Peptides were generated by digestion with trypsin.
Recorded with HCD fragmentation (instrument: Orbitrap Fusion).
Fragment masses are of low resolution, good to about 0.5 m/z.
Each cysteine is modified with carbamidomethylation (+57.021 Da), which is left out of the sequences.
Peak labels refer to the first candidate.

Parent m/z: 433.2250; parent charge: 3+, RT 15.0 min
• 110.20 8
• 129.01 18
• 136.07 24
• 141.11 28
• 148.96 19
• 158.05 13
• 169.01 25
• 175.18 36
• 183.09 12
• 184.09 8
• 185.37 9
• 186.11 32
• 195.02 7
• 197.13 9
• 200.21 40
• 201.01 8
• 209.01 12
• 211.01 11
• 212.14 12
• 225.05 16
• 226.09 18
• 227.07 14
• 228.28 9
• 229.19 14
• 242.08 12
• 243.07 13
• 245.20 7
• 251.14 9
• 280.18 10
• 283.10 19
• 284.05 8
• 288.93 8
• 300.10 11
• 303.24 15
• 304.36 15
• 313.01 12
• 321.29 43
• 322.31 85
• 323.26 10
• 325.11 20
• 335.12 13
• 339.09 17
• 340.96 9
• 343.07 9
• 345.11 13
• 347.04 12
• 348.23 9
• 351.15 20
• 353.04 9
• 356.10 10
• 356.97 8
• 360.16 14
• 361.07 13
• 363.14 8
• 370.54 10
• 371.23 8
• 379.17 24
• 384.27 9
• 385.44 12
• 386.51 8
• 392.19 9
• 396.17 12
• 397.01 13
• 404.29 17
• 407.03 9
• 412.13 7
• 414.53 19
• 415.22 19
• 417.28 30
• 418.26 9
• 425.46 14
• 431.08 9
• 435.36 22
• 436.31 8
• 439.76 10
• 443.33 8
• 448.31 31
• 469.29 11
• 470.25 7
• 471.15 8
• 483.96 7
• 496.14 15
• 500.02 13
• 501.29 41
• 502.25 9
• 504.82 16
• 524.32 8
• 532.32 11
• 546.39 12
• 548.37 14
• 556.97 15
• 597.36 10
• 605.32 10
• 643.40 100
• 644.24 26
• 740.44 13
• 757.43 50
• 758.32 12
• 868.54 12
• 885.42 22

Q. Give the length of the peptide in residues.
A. 11 residues long.

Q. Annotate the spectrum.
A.
175.18	y1
186.11	b2
283.10	b3-NH3
300.10	b3
303.24	y2
322.31	y5++
379.17	y6++
396.17	b4-NH3
417.28	y3
418.26	y3 13C
443.33	y7++
500.02	y8++
524.32	b5-NH3
546.39	y4
556.97	y9++
643.40	y5
644.24	y5 13C
757.43	y6
758.32	y6 13C
885.42	y7

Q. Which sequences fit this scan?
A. {"ANNLQNPENKR": "confident"}

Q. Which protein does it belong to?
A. DM2 domain-containing protein (HKX05_07450, A0A147JBK9, Sphingomonas sanguinis), residues 44 to 54.

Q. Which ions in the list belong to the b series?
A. b2 and b3.

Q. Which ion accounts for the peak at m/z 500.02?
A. At m/z 500.02: y8++, corresponding to the last 8 residues (LQNPENKR), charge 2+.